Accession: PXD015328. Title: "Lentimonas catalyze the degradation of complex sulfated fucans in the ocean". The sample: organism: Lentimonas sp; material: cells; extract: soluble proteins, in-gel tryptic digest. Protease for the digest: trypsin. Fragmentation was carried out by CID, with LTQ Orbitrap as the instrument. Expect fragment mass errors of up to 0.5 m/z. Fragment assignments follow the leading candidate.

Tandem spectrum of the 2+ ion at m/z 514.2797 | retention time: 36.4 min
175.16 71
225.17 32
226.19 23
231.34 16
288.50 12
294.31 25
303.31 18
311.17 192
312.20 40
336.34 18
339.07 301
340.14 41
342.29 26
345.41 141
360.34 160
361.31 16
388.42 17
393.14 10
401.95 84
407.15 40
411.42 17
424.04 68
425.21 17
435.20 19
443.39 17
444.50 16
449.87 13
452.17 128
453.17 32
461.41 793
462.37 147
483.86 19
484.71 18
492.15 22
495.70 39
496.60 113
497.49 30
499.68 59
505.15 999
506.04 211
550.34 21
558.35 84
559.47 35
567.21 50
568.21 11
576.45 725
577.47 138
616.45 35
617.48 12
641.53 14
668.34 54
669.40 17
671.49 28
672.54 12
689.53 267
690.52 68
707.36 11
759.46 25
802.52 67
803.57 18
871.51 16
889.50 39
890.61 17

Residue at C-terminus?
Residue: arginine (R).

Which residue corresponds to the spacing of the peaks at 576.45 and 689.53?
The gap equals 113.08 and corresponds to leucine or isoleucine (L/I), which has a residue mass of 113.08.

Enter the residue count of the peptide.
Number of residues: 9.

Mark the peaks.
{"y1": 175.16, "y3": 360.34, "y4": 461.41, "y5": 576.45, "y6": 689.53, "y6^2": 345.41, "y7": 802.52, "y7^2": 401.95, "b3": 339.07, "b4": 452.17, "b5": 567.21, "b6": 668.34, "y3-18": 342.29, "y5-18": 558.35, "y6-18": 671.49, "b5-17": 550.34, "a3": 311.17, "precursor-18^2": 505.15, "y3 iso1": 361.31, "b4 iso1": 453.17, "y4 iso1": 462.37, "b5 iso1": 568.21, "y5 iso1": 577.47, "b6 iso1": 669.40, "y6-18 iso1": 672.54, "y6 iso1": 690.52, "y7 iso1": 803.57}

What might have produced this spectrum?
#1 (-17.03)-QNILDTGKR (confidence 99%)

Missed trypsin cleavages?
No cut occurred after K8, so the count is 1.

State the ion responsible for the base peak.
The m/z 505.15 peak is precursor-18^2, meaning the whole peptide after loss of water.

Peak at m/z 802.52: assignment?
That peak, m/z 802.52, is y7: the last 7 residues (ILDTGKR), charge 1+.

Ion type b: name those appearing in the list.
b3, b4, b5 and b6.